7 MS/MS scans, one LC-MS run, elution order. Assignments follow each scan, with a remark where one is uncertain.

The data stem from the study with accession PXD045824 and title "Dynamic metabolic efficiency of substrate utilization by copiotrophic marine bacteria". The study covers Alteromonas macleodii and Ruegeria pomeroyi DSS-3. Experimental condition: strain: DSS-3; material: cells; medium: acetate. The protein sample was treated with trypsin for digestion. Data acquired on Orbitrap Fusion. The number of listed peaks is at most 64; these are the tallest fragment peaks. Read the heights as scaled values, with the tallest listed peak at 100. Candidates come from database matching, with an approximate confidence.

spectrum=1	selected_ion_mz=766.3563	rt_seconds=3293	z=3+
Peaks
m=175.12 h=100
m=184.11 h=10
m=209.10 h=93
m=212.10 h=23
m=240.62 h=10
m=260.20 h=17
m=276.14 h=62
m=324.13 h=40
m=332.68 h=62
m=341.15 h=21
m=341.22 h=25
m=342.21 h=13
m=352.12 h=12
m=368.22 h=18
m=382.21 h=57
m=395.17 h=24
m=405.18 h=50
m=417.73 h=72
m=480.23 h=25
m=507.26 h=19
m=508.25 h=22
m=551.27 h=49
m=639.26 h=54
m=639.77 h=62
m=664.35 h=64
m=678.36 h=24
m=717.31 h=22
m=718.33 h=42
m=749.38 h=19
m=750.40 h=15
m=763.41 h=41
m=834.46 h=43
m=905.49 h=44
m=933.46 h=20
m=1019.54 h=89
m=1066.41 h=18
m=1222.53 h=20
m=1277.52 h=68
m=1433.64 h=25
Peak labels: -
Rank 1: unknown
Seems to contain ions of: RAHDALVAANPNEC[Carbamidomethyl]GNC[Carbamidomethyl]GELK (3+), giving 260.20 -> y(2); 480.23 -> b(4); 551.27 -> b(5); 664.35 -> b(6); 834.46 -> b(8); 905.49 -> b(9); 1019.54 -> b(10); 1277.52 -> y(11)

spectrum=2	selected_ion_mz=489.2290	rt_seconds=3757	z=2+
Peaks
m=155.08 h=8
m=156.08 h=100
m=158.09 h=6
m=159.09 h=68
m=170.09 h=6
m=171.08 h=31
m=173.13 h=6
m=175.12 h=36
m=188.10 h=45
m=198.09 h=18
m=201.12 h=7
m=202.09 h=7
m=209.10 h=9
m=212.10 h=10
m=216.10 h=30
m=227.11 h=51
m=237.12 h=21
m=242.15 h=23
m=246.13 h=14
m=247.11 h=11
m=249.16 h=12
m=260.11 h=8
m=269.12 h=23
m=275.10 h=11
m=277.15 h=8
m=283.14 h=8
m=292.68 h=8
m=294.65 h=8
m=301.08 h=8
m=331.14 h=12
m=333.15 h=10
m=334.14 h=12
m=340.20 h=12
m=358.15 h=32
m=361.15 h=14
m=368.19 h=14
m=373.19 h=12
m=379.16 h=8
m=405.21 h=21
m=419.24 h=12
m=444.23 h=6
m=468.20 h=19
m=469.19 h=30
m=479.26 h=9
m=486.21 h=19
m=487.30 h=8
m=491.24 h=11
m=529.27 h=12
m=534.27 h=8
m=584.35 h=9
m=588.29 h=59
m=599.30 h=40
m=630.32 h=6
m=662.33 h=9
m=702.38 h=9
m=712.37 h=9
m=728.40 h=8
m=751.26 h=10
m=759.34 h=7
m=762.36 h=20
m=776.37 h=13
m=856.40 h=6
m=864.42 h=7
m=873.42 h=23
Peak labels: -
Rank 1: unknown

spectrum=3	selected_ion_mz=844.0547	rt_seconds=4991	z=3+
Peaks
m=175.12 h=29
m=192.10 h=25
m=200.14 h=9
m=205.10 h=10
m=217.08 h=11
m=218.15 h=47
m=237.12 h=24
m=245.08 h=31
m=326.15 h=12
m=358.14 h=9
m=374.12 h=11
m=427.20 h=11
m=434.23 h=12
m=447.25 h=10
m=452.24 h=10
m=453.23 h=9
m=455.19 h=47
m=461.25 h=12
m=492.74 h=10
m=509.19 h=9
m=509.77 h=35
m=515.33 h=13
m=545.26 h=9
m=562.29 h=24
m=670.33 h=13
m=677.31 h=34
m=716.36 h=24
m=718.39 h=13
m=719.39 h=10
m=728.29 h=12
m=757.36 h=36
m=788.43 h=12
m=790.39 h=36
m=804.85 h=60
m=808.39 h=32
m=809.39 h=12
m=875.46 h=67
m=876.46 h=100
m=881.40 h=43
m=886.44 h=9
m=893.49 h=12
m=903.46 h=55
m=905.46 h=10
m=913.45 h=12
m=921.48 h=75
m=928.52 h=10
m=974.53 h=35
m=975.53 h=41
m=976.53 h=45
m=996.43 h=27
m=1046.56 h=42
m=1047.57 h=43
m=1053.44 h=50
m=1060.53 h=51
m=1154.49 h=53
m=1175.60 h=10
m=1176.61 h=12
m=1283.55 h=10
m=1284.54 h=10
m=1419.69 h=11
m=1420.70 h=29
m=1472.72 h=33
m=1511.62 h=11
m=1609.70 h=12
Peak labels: -
Rank 1: unknown
Seems to contain ions of: LGVENGHTLPPMETGDGFDQTDAK (3+), giving 218.15 -> y(2); 434.23 -> y(4); 562.29 -> y(5); 677.31 -> y(6); 808.39 -> b(8); 881.40 -> y(8); 921.48 -> b(9); 996.43 -> y(9); 1053.44 -> y(10); 1154.49 -> y(11); 1511.62 -> y(14)

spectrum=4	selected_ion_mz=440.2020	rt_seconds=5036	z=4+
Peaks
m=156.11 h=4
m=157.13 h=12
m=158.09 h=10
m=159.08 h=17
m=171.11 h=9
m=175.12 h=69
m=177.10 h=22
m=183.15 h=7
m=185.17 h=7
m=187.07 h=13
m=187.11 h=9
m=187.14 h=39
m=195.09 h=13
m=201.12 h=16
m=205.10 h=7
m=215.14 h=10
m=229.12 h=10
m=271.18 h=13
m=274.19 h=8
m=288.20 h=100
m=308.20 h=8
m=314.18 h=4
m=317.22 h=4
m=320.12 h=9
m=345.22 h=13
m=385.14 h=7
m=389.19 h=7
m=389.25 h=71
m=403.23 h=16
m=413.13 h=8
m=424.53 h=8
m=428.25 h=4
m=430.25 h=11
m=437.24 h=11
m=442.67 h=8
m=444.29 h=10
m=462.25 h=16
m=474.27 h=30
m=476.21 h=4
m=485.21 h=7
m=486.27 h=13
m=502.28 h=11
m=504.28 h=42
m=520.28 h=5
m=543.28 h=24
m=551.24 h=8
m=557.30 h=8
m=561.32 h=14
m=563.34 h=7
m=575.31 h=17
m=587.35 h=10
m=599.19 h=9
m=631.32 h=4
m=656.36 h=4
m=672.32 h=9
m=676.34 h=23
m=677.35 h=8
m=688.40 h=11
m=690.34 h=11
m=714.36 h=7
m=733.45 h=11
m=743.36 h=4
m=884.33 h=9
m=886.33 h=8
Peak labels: -
Rank 1: unassigned

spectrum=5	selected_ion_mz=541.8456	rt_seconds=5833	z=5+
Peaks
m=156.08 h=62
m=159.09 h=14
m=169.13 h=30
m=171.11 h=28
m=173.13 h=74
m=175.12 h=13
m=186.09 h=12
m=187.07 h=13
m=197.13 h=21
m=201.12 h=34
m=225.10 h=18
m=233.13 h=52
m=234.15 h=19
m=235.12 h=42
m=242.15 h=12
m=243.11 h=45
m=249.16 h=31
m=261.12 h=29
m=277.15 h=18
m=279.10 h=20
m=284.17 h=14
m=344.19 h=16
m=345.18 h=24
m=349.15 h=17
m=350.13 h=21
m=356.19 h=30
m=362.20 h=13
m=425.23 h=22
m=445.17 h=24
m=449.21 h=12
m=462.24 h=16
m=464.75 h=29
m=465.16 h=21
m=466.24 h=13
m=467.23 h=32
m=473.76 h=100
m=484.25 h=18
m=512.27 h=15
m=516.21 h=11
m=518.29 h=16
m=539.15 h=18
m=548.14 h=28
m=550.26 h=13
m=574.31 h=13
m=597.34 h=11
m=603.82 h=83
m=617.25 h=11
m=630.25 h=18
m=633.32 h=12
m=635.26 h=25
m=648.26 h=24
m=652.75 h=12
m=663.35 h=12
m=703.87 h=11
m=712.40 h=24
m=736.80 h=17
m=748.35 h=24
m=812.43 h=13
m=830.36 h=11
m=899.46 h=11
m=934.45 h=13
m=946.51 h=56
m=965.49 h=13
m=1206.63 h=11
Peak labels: -
Rank 1: not identified

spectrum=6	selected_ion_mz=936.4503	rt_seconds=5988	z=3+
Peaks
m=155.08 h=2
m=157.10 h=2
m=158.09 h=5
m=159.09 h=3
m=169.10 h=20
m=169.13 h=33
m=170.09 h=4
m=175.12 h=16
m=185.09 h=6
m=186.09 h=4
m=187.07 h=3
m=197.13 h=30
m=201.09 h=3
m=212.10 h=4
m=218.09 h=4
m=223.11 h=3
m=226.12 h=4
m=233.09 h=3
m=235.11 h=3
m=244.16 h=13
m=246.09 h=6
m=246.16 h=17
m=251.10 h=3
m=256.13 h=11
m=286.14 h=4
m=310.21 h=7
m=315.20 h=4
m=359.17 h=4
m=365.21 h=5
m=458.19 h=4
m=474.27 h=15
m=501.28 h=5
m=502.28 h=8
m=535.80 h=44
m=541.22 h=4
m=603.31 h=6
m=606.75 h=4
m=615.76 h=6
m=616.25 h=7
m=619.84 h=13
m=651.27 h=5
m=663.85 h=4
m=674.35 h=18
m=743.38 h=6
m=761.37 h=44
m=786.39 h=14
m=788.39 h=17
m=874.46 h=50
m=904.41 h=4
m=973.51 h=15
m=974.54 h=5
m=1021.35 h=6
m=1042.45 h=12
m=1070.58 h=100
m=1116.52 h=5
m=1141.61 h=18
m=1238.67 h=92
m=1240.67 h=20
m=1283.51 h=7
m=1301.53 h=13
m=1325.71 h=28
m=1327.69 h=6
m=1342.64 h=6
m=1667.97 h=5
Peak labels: -
Rank 1: no confident match

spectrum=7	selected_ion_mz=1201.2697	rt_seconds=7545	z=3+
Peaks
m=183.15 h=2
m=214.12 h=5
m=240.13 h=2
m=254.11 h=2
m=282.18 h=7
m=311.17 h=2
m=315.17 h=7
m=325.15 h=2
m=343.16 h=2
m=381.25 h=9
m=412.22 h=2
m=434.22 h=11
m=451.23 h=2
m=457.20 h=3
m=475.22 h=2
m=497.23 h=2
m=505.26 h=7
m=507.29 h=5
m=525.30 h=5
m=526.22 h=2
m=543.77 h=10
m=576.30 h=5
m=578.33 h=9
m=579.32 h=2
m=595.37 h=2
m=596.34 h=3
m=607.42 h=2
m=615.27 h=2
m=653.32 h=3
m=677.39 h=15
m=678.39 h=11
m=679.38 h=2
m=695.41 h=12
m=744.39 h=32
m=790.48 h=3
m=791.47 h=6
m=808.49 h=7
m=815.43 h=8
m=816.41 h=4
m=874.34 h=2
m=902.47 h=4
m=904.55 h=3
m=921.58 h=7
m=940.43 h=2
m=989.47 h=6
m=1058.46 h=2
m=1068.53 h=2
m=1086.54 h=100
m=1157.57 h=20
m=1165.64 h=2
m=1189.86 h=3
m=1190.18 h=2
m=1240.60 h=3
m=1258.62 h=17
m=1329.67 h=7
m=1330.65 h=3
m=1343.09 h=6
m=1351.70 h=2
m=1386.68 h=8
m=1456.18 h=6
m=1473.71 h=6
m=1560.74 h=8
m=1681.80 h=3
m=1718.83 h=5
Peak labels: -
Rank 1: no reliable match